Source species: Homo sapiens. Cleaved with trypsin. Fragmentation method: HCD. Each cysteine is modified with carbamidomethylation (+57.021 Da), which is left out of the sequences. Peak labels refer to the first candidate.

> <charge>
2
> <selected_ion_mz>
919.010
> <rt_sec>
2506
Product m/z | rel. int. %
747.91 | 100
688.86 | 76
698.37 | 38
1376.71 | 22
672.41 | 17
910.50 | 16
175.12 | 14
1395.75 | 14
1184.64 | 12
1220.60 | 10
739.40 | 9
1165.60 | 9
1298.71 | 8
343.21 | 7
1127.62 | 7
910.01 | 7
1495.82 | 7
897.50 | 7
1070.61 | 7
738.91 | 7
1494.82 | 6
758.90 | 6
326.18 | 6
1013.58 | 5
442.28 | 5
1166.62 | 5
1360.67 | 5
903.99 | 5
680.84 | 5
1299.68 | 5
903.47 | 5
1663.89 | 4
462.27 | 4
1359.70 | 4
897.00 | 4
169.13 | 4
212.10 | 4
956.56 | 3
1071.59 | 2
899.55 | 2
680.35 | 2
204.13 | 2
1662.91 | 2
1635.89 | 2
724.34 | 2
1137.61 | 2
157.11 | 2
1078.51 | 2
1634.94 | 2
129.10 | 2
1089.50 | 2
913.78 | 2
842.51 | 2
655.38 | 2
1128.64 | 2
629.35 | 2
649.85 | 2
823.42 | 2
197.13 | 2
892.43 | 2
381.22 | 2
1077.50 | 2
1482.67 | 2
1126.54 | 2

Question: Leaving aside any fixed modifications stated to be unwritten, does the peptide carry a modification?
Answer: No modification to report.

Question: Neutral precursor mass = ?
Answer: It is 1836.005 Da, since (m/z − 1.00728) × 2 gives that value.

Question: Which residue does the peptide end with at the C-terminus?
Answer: That is arginine (R).

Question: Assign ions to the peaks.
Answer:
mz,ion
175.12,y1 +R
462.27,y4 +STV
672.41,y6 +PI
842.51,y8 +GL
899.55,y9 +G
956.56,y10 +G
1013.58,y11 +G
1070.61,y12 +G
1127.62,y13 +G
1184.64,y14 +G
1298.71,y15 +N
649.85,y15 2+
1395.75,y16 +P
698.37,y16 2+
1494.82,y17 +V
747.91,y17 2+
343.21,b3 +SVR
442.28,b4 +V
1165.60,b14
1662.91,b19
157.11,y1-H2O
655.38,y6-NH3
1166.62,y14-H2O
738.91,y17-H2O 2+
739.40,y17-NH3 2+
326.18,b3-NH3
1137.61,a14
910.01,precursor-H2O 2+
910.50,precursor-NH3 2+
169.13,int(VP-CO)
197.13,int(VP)
212.10,int(PN)
1495.82,y17 13C

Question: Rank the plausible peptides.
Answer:
1) SVRVPNGGGGGGGLPISTVR | 99%

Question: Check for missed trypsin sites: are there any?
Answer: No cut occurred after R3, so the count is 1.

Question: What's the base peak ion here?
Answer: The peak at m/z 747.91 belongs to y17 2+, i.e. the last 17 residues (VPNGGGGGGGLPISTVR), charge 2+.